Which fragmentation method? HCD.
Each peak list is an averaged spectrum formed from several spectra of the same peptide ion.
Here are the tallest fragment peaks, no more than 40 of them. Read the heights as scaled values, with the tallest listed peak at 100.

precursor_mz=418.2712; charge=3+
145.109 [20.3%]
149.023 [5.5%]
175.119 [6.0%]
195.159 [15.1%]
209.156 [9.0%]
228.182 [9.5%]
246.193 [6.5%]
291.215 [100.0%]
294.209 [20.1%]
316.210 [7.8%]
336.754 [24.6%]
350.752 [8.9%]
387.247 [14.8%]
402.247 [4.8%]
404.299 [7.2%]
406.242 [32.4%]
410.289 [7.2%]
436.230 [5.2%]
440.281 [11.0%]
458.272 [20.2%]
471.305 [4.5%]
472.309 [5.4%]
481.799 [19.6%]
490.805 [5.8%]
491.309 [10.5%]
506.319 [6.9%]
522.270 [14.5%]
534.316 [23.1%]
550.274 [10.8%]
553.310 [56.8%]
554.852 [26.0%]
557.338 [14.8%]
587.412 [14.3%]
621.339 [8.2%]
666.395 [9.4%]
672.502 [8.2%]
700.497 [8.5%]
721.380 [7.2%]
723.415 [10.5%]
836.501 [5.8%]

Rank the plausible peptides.
[+144.1021]-K[+144.1021]LGLFDK[+144.1021]
Posterior probability: 0.99
Alternatives: n/a

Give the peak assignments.
* 291.215 = y1
* 406.242 = y2
* 553.310 = y3
* 666.395 = y4
* 723.415 = y5
* 836.501 = y6
* 209.156 = b1^2+
* 587.412 = b3
* 294.209 = b3^2+
* 700.497 = b4
* 350.752 = b4^2+
* 481.799 = b6^2+
* 672.502 = a4
* 145.109 = cleaved tag

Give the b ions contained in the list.
b1, b3, b4 and b6.

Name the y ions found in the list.
y1, y2, y3, y4, y5 and y6.

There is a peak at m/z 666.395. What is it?
It is y4 at m/z 666.395: the last 4 residues (LFDK), charge 1+.